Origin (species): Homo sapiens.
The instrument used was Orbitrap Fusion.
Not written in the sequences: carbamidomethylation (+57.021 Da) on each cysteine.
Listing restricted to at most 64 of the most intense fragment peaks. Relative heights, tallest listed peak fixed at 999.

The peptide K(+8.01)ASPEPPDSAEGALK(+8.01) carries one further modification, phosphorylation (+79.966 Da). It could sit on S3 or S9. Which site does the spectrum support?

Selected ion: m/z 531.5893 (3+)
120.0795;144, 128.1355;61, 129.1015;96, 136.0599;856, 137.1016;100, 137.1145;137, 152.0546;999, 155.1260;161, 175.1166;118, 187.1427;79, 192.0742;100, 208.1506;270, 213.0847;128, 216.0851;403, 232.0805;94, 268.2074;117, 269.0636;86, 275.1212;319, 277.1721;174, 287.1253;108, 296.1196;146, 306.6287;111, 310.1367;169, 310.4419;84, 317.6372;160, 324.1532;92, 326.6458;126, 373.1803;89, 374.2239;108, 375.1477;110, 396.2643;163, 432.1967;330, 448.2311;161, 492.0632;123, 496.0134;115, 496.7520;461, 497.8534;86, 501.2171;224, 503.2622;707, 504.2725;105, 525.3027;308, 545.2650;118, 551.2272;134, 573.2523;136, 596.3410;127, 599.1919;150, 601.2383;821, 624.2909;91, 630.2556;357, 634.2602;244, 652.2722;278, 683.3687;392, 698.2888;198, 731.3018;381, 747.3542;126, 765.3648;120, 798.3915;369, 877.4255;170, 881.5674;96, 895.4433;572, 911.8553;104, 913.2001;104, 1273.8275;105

K(+8.01)AS(+79.97)PEPPDSAEGALK(+8.01), with S3 as the site. Ion evidence (y10^2+ at 496.7520, b5 at 601.2383 and y9 at 895.4433) fits S3, not S9.

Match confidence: confident
Marked peaks:
ion	m/z
y1	155.1260
y2	268.2074
y4	396.2643
y5	525.3027
y6	596.3410
y7	683.3687
y8	798.3915
y9	895.4433
y9^2+	448.2311
y10^2+	496.7520
b2	208.1506
b3	375.1477
b5	601.2383
b6	698.2888
y1-H2O	137.1145
y9-H2O	877.4255
b3-H3PO4	277.1721
b4-H3PO4	374.2239
b5-H3PO4	503.2622
a5	573.2523
int PPD	310.1367
int PEP	324.1532
b5-H3PO4 M+1	504.2725